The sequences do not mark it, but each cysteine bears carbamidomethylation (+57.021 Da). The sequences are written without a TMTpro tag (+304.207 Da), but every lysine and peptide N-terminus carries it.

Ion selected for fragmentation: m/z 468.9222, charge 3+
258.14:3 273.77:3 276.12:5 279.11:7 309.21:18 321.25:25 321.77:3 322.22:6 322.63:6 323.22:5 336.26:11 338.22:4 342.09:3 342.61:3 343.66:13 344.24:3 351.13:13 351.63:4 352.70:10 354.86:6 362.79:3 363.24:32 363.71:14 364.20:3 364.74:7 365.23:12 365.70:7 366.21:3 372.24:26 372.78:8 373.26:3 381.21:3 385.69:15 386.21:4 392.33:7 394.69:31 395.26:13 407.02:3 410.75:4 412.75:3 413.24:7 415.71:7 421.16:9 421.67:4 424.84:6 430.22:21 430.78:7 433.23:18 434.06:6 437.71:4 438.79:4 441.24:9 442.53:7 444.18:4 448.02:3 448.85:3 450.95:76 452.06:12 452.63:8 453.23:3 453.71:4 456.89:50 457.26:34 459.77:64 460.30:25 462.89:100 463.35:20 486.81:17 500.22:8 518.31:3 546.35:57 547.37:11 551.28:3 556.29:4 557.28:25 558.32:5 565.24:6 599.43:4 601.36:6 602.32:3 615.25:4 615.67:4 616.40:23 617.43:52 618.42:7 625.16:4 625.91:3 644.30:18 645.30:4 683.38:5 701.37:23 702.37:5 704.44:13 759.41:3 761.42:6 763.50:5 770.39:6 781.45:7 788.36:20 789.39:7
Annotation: [(276.12, "y2+ +TR"), (413.24, "y3+ +H"), (500.22, "y4+ +S"), (557.28, "y5+ +G"), (644.30, "y6+ +S"), (701.37, "y7+ +G"), (351.13, "y7++"), (788.36, "y8+ +S"), (394.69, "y8++"), (430.22, "y9++ +A"), (486.81, "y10++ +I"), (433.23, "b2+ +AG"), (546.35, "b3+ +I"), (617.43, "b4+ +A"), (704.44, "b5+ +S"), (761.42, "b6+ +G"), (372.24, "b6-H2O++"), (518.31, "a3+"), (462.89, "precursor-H2O+++"), (434.06, "b2+ M+1"), (547.37, "b3+ M+1"), (558.32, "y5+ M+1"), (618.42, "b4+ M+1"), (645.30, "y6+ M+1"), (702.37, "y7+ M+1"), (789.39, "y8+ M+1")]
Likeliest peptide: AGIASGSGSHTR (very strong, 99%)
PTMs: only the fixed ones
Formula: C51[13C]7H98N18[15N]2O20
Calculated monoisotopic mass: 1403.7442 Da
Precursor mass error: +0.4 ppm
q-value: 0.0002
Protein: histidine kinase (KY5_5414c, A0A291QFP6)
Protein positions: 210-221
Species: Streptomyces formicae
Residues the ladder does not order: A1-G2, T11-R12

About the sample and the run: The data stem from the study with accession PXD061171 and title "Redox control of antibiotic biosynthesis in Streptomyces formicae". In terms of species, the sample is from Streptomyces formicae. The study examines how the formicamycin biosynthetic gene cluster in Streptomyces formicae is regulated by its pathway-specific regulators, including the redox-sensitive MarR-family repressor ForJ. Whole-cell proteomics compared wild type with a forJ deletion mutant grown on solid medium, using TMT16plex multiplexing with high-pH reversed-phase fractionation. Sample details: material: whole-cell biomass; medium: SFM agar; time: 5 days growth. Proteolytic enzyme: trypsin. Mass spectrometer: Orbitrap Eclipse. Fragmentation method: CID. MS2 resolution: low (0.5 m/z tolerance).